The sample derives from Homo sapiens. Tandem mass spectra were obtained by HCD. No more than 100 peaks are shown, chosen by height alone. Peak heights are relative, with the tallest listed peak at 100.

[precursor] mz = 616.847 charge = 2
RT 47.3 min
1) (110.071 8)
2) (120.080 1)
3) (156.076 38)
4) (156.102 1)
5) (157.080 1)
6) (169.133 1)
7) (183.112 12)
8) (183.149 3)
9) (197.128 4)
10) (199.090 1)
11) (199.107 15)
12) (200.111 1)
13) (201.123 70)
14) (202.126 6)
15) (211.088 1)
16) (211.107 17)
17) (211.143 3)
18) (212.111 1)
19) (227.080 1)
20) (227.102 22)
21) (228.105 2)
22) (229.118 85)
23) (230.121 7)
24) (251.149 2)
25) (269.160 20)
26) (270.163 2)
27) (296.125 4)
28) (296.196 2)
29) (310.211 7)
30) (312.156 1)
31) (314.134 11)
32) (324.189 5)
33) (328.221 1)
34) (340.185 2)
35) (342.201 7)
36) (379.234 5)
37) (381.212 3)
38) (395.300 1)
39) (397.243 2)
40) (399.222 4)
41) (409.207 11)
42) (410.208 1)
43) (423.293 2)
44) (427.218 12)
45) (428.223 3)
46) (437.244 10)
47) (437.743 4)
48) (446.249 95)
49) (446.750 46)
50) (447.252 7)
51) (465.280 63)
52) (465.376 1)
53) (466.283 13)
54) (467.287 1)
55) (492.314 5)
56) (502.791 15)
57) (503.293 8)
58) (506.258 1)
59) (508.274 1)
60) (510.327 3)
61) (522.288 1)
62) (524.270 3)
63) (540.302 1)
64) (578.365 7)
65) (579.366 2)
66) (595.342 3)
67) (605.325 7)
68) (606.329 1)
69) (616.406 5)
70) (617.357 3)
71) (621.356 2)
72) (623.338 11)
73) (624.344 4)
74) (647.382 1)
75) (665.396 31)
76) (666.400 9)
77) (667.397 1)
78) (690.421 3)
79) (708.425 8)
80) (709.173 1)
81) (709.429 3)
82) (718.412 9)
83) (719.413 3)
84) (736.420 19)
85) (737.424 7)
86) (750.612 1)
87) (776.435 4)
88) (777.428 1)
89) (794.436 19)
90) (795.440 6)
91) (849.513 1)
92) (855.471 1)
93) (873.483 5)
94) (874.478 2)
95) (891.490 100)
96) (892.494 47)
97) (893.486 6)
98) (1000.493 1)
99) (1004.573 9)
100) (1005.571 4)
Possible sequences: {"EVLPESLPVLH": "99%"}
Chemical formula: C57H93N13O17; Calculated monoisotopic mass: 1231.6812 Da; Matched intensity: 86%; Protein: HAUS augmin-like complex subunit 6 (HAUS6, Q7Z4H7); Location: 619-629; Species: Homo sapiens; Precursor neutral mass: 1231.679 Da; Order taken from the database: E1-V2, P8-V9
Identified fragments: y8 891.490, y8^2 446.249, b2 229.118, a2 201.123, y4 465.280, y8 isotope 892.494, y8^2 isotope 446.750, y1 156.076, y6 665.396, internal-PE 227.102, y2 269.160, y7 794.436, b2-H2O 211.107, internal-PE-CO 199.107, y9^2 502.791, y4 isotope 466.283, internal-LPES 427.218, internal-PES 314.134, internal-PESLPV 623.338, y8-H2O^2 437.244, y9 1004.573, y6 isotope 666.400, y9^2 isotope 503.293, imm(H) 110.071, internal-VLP 310.211, b3 342.201, b2 isotope 230.121, y8^2 2nd isotope 447.252, y5 578.365, y7 isotope 795.440, a2 isotope 202.126, b3-H2O 324.189, y8-H2O 873.483, internal-PES-H2O 296.125, y7-H2O 776.435, y9 isotope 1005.571, internal-PV 197.128, internal-PESLPV isotope 624.344, y8-H2O^2 isotope 437.743, internal-LP-CO 183.149, internal-LP 211.143, internal-LPES isotope 428.223, internal-PESLP 524.270, internal-LPE 340.185, internal-PE isotope 228.105, internal-SLPV 397.243, y2 isotope 270.163, y5 isotope 579.366, y2-H2O 251.149, internal-LPVL 423.293, y1 isotope 157.080, y6 2nd isotope 667.397, internal-PV-CO 169.133, y6-H2O 647.382, b2-H2O isotope 212.111, y4 2nd isotope 467.287, internal-PE-CO isotope 200.111